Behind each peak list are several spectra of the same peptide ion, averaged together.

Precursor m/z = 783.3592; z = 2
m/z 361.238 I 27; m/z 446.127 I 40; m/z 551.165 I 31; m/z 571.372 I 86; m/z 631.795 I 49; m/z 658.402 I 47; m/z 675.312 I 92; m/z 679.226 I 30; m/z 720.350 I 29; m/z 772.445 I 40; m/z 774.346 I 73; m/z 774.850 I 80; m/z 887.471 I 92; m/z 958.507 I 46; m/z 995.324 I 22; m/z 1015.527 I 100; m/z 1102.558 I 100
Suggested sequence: SESC[Carbamidomethyl]SGADNSPLLTK
P(correct): 99%
Formula: C62H104N18O27S | Matched intensity: 97% | Order not fixed by the main ion series: S1-E2, P11-L12, L13-K15
Peak identities:
- 1015.527: y10
- 1102.558: y11
- 887.471: y8
- 675.312: y13++
- 571.372: y5
- 774.850: prec-H2O++ M+1
- 774.346: prec-H2O++
- 631.795: y12++
- 658.402: y6
- 958.507: y9
- 772.445: y7
- 446.127: b4-H2O
- 551.165: b5
- 679.226: b7
- 361.238: y3
- 995.324: b10

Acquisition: Material from Zea mays was analysed. MS2 fragmentation method: CID.